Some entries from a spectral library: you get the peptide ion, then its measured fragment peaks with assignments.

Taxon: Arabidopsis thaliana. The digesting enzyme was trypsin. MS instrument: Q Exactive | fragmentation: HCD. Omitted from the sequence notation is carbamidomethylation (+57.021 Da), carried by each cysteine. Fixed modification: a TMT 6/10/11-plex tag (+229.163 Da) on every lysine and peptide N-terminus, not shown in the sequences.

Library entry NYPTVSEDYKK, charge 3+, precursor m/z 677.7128
230.169 ; intensité 1000 [tag ion],
226.726 ; intensité 901,
344.212 ; intensité 677 [b1],
448.799 ; intensité 623 [y3^2],
938.005 ; intensité 584,
937.505 ; intensité 467,
507.273 ; intensité 459 [b2],
762.933 ; intensité 444 [y9^2],
479.280 ; intensité 357 [a2],
376.276 ; intensité 283 [y1],
248.180 ; intensité 226,
928.996 ; intensité 187,
110.071 ; intensité 169,
506.313 ; intensité 151 [y4^2],
1136.537 ; intensité 148 [b8+i],
1367.741 ; intensité 146,
1135.536 ; intensité 140 [b8],
1368.728 ; intensité 139,
739.469 ; intensité 138,
1370.766 ; intensité 137,
705.383 ; intensité 136 [b4],
741.469 ; intensité 133,
901.982 ; intensité 129,
937.009 ; intensité 129,
1227.708 ; intensité 128 [y6],
614.353 ; intensité 127 [y6^2],
316.219 ; intensité 124 [a1],
136.076 ; intensité 120 [imm Y],
844.955 ; intensité 114 [y10^2+i],
838.446 ; intensité 109,
187.143 ; intensité 105,
896.595 ; intensité 103 [y3],
1718.868 ; intensité 102,
804.423 ; intensité 101 [b5],
672.042 ; intensité 97 [prec-NH3^3],
1072.573 ; intensité 95,
343.250 ; intensité 94,
175.156 ; intensité 93,
664.379 ; intensité 85,
604.312 ; intensité 84 [b3],
753.938 ; intensité 82 [y9-H2O^2],
829.418 ; intensité 82,
930.985 ; intensité 80,
1301.923 ; intensité 78,
714.243 ; intensité 76,
901.471 ; intensité 76,
844.461 ; intensité 75 [y10^2],
247.196 ; intensité 74,
288.201 ; intensité 74,
1715.978 ; intensité 72,
175.119 ; intensité 72,
714.407 ; intensité 71 [y8^2],
1011.599 ; intensité 69 [y4],
646.370 ; intensité 68,
355.230 ; intensité 67,
318.897 ; intensité 62,
210.726 ; intensité 60,
167.176 ; intensité 58,
280.162 ; intensité 58
Posterior probability: 99%

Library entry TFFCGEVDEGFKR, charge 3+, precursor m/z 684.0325
248.184 ; intensité 1000,
120.083 ; intensité 702 [imm F],
433.264 ; intensité 678 [y5^2],
230.174 ; intensité 667 [tag ion],
947.484 ; intensité 396,
175.122 ; intensité 306 [y1],
946.982 ; intensité 298,
368.742 ; intensité 252 [y4^2],
110.073 ; intensité 241,
971.461 ; intensité 209 [b6],
542.322 ; intensité 205,
735.440 ; intensité 204,
376.281 ; intensité 204,
1185.563 ; intensité 189 [b8],
331.223 ; intensité 179 [b1],
478.294 ; intensité 178 [b2],
625.363 ; intensité 142 [b3],
946.503 ; intensité 134,
842.420 ; intensité 128 [b5],
136.078 ; intensité 122,
175.074 ; intensité 117,
860.435 ; intensité 113 [y12^2],
865.523 ; intensité 110 [y5],
786.903 ; intensité 106 [y11^2],
193.084 ; intensité 105,
303.227 ; intensité 98 [a1],
540.315 ; intensité 95 [y7^2],
785.394 ; intensité 94 [b4],
943.466 ; intensité 88 [a6],
938.478 ; intensité 84 [b12^2],
709.405 ; intensité 83,
133.045 ; intensité 82 [imm C(cam)],
226.728 ; intensité 82,
836.461 ; intensité 79,
713.359 ; intensité 78 [y10^2],
1265.693 ; intensité 76 [y9],
719.454 ; intensité 75 [y4-NH3],
963.521 ; intensité 72 [y6-NH3],
980.557 ; intensité 72 [y6],
678.360 ; intensité 71 [prec-NH3^3],
708.398 ; intensité 70,
175.159 ; intensité 66,
188.163 ; intensité 66,
726.402 ; intensité 66,
910.962 ; intensité 66,
736.477 ; intensité 66 [y4],
173.152 ; intensité 65,
597.369 ; intensité 64 [a3],
157.063 ; intensité 61,
554.814 ; intensité 60,
1425.731 ; intensité 59 [y10],
112.089 ; intensité 59 [imm R-NH3],
147.079 ; intensité 58,
539.324 ; intensité 58,
287.196 ; intensité 58,
711.401 ; intensité 57,
848.493 ; intensité 57 [y5-NH3],
1737.837 ; intensité 56,
757.409 ; intensité 54 [a4],
763.123 ; intensité 53,
158.095 ; intensité 52 [y1-NH3],
515.363 ; intensité 52 [y2-NH3],
187.074 ; intensité 50 [internal GE],
424.261 ; intensité 50 [y5-H2O^2]
Posterior probability: 99%

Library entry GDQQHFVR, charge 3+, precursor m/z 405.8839
110.071 ; intensité 1000 [imm H],
175.118 ; intensité 468 [y1],
402.217 ; intensité 268 [b2],
421.252 ; intensité 264 [y3],
226.728 ; intensité 233,
230.168 ; intensité 180 [tag ion],
531.275 ; intensité 145,
559.313 ; intensité 141,
248.181 ; intensité 128,
120.081 ; intensité 114 [imm F],
558.315 ; intensité 112 [y4],
660.338 ; intensité 106,
112.087 ; intensité 102 [imm R-NH3],
274.188 ; intensité 102 [y2],
530.278 ; intensité 95 [b3],
420.247 ; intensité 95,
419.245 ; intensité 92,
219.148 ; intensité 84,
280.662 ; intensité 79,
659.339 ; intensité 77,
376.274 ; intensité 77,
158.092 ; intensité 76 [y1-NH3],
407.596 ; intensité 72,
226.698 ; intensité 70,
116.070 ; intensité 68,
249.098 ; intensité 64,
548.302 ; intensité 63,
286.135 ; intensité 61,
395.538 ; intensité 59,
115.086 ; intensité 57,
392.198 ; intensité 56,
257.136 ; intensité 56,
221.103 ; intensité 53,
368.181 ; intensité 52,
280.162 ; intensité 51,
287.192 ; intensité 48 [b1],
503.286 ; intensité 47,
288.672 ; intensité 45,
385.205 ; intensité 45,
376.196 ; intensité 42,
248.150 ; intensité 40,
547.301 ; intensité 40,
502.293 ; intensité 39 [a3],
136.075 ; intensité 38,
407.725 ; intensité 38 [y6^2],
630.336 ; intensité 37,
368.677 ; intensité 36,
408.256 ; intensité 34,
323.690 ; intensité 34,
834.475 ; intensité 32,
391.699 ; intensité 32,
166.004 ; intensité 30
Posterior probability: 99%

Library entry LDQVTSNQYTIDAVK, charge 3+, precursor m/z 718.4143
376.281 ; intensité 1000 [y1],
661.419 ; intensité 928 [y4],
685.419 ; intensité 734 [b4],
546.390 ; intensité 635 [y3],
586.349 ; intensité 574 [b3],
230.174 ; intensité 570 [tag ion],
136.078 ; intensité 558 [imm Y],
475.353 ; intensité 514 [y2],
786.468 ; intensité 465 [b5],
875.555 ; intensité 327 [y6],
987.546 ; intensité 275 [b7],
458.288 ; intensité 275 [b2],
774.512 ; intensité 269 [y5],
558.304 ; intensité 269,
1115.607 ; intensité 263 [b8],
473.336 ; intensité 249,
873.504 ; intensité 233 [b6],
393.737 ; intensité 199,
248.185 ; intensité 182,
110.073 ; intensité 150,
187.147 ; intensité 148,
657.423 ; intensité 140 [a4],
768.458 ; intensité 133 [b5-H2O],
118.088 ; intensité 131,
855.494 ; intensité 128 [b6-H2O],
589.399 ; intensité 123,
120.083 ; intensité 122,
377.293 ; intensité 120,
202.086 ; intensité 110 [internal SN],
226.726 ; intensité 104,
433.304 ; intensité 98,
1038.617 ; intensité 97 [y7],
428.250 ; intensité 96,
1004.571 ; intensité 92,
490.327 ; intensité 92,
489.366 ; intensité 82,
369.146 ; intensité 81,
743.462 ; intensité 81,
742.447 ; intensité 78,
243.112 ; intensité 77 [internal NQ],
714.448 ; intensité 72,
969.535 ; intensité 72 [b7-H2O],
1087.604 ; intensité 68 [a8],
999.545 ; intensité 67,
384.731 ; intensité 66,
132.079 ; intensité 65,
265.122 ; intensité 64 [internal YT],
673.344 ; intensité 64,
549.794 ; intensité 64,
998.573 ; intensité 62,
660.416 ; intensité 62,
343.262 ; intensité 61 [b1],
375.174 ; intensité 61,
175.121 ; intensité 60,
999.059 ; intensité 60,
1361.707 ; intensité 57 [b10-H2O],
485.265 ; intensité 57,
343.214 ; intensité 56,
229.122 ; intensité 54 [internal ID],
352.119 ; intensité 53,
494.278 ; intensité 53,
247.111 ; intensité 53 [internal YT-H2O],
313.117 ; intensité 52,
690.467 ; intensité 51
Posterior probability: 99%

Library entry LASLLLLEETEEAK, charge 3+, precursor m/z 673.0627
727.488 ; intensité 1000 [b5],
840.571 ; intensité 630 [b6],
614.406 ; intensité 612 [b4],
226.708 ; intensité 556,
447.311 ; intensité 542 [y2],
376.274 ; intensité 505 [y1],
576.352 ; intensité 407 [y3],
230.169 ; intensité 328 [tag ion],
806.440 ; intensité 226 [y5],
226.740 ; intensité 217,
120.081 ; intensité 193,
501.325 ; intensité 165 [b3],
705.402 ; intensité 146 [y4],
473.326 ; intensité 135 [a3],
420.789 ; intensité 122,
935.478 ; intensité 118 [y6],
241.081 ; intensité 117 [internal EE-H2O],
343.254 ; intensité 109 [b1],
243.133 ; intensité 108 [internal LE],
953.664 ; intensité 103 [b7],
913.550 ; intensité 101,
489.361 ; intensité 100,
231.097 ; intensité 97 [internal ET],
558.349 ; intensité 86 [y3-H2O],
687.389 ; intensité 85 [y4-H2O],
213.086 ; intensité 80 [internal ET-H2O],
814.482 ; intensité 79,
259.092 ; intensité 76 [internal EE],
215.138 ; intensité 66 [internal LE-CO],
596.388 ; intensité 66 [b4-H2O],
364.247 ; intensité 60,
559.344 ; intensité 59 [y3-H2O+i],
799.465 ; intensité 59,
239.104 ; intensité 55,
1603.882 ; intensité 54 [y12],
586.406 ; intensité 54 [a4],
917.465 ; intensité 51 [y6-H2O],
195.077 ; intensité 48,
133.799 ; intensité 44
Posterior probability: 99%